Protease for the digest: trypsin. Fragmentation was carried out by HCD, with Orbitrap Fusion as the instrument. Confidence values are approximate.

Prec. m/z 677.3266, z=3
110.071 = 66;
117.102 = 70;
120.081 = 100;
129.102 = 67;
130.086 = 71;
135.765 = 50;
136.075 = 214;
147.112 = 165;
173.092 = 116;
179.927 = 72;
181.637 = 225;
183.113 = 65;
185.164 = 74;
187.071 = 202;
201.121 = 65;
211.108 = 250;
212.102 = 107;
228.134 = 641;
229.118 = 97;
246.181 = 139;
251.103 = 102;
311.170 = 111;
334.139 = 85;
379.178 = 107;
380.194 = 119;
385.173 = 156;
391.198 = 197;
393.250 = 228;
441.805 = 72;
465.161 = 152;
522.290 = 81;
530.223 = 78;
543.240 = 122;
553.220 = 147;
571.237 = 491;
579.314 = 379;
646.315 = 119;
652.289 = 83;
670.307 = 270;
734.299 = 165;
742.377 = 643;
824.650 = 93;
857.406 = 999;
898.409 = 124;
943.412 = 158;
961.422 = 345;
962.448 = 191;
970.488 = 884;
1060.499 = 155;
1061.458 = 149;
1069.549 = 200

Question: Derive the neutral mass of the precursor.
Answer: That works out to 2028.958 Da: (m/z − 1.00728) × 3.

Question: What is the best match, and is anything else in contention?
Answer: VQYPGTEGEVLDYGEFVK, 99%

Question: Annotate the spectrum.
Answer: 147.11 is y1+; 246.18 is y2+; 393.25 is y3+; 522.29 is y4+; 579.31 is y5+; 742.38 is y6+; 857.41 is y7+; 970.49 is y8+; 1069.55 is y9+; 228.13 is b2+; 391.20 is b3+; 646.32 is b6+; 961.42 is b9+; 1060.50 is b10+; 129.10 is y1-H2O+; 130.09 is y1-NH3+; 211.11 is b2-NH3+; 943.41 is b9-H2O+; 187.07 is int(EG); 229.12 is int(EV); 334.14 is int(GEF); 385.17 is int(PGTE); 465.16 is int(DYGE); 571.24 is int(PGTEGE); 120.08 is imm F; 136.08 is imm Y

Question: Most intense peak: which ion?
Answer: The ion y7+ gives the peak at m/z 857.406; it corresponds to the last 7 residues (DYGEFVK), charge 1+.

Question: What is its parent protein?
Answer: Glycine dehydrogenase (decarboxylating) 2, mitochondrial (GLDP2, O80988), residues 290 to 307 (not unique: other genes encoding it, 4).